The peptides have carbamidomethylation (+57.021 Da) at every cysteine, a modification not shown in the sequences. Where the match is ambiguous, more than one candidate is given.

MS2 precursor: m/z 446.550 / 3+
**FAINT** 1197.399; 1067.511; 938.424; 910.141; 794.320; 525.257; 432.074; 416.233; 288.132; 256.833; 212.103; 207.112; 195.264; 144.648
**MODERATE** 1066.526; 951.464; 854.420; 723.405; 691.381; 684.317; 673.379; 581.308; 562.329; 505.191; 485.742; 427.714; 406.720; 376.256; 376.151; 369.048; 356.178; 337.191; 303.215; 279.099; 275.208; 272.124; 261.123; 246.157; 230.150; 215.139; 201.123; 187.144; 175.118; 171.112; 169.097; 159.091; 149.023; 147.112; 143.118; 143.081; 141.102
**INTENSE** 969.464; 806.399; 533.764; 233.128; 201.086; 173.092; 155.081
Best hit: AEAPYDEWTKK
Confidence in the match: 99%
Not ruled out: -
Elemental formula: C61H88N14O20
Theoretical neutral mass: 1336.6299 Da
Intensity explained: 65%
Cleavages seen: 9 of 10
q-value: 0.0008
Peptide ends: one end was not made by the enzyme
Peak annotations: 147.11 -> y(1), 275.21 -> y(2), 376.26 -> y(3), 562.33 -> y(4), 691.38 -> y(5), 806.40 -> y(6), 969.46 -> y(7), 1066.53 -> y(8), 533.76 -> y(8)++, 356.18 -> y(8)+++, 201.09 -> b(2), 272.12 -> b(3), 337.19 -> y(5)-H2O++, 951.46 -> y(7)-H2O, 525.26 -> y(8)-NH3++, 173.09 -> a(2), 141.10 -> internal-AP-CO, 169.10 -> internal-AP, 230.15 -> internal-TK, 233.13 -> internal-PY-CO, 261.12 -> internal-PY, 279.10 -> internal-YD, 288.13 -> internal-WT, 376.15 -> internal-PYD, 505.19 -> internal-PYDE, 159.09 -> W immonium

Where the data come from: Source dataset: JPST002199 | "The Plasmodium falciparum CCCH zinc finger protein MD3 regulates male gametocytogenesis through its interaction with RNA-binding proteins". Protease: trypsin. Fragmented using HCD.